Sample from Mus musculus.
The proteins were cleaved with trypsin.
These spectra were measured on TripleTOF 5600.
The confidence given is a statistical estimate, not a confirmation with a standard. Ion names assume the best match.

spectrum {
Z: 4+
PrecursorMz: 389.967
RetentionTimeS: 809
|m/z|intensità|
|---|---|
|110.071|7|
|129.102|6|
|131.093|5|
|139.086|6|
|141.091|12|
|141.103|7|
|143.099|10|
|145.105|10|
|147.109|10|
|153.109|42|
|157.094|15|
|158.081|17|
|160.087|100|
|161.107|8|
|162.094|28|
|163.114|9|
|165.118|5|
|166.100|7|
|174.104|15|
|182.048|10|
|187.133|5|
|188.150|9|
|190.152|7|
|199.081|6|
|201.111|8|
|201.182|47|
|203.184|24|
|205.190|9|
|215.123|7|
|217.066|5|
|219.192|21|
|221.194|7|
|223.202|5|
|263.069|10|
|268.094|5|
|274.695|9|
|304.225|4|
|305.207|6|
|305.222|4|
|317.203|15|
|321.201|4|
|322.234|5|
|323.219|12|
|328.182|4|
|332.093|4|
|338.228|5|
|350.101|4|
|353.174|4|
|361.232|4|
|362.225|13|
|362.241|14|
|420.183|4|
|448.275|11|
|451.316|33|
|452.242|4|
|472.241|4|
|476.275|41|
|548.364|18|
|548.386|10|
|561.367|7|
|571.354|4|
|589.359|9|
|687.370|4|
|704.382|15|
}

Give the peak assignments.
451.316 y1 +K(itraq8) | 548.364 y2 +P | 476.275 b2 +(itraq8)-GN | 589.359 b3 +L | 704.382 b4 +D | 571.354 b3-H2O | 687.370 b4-NH3 | 448.275 a2 | 561.367 a3

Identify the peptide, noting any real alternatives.
(itraq8)-GNLDM(ox)SAPK(itraq8), probability 0.99

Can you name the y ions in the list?
y1 and y2.

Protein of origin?
AHNAK nucleoprotein (Ahnak, E9Q616), residues 1082 to 1090.

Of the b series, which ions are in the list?
b2, b3 and b4.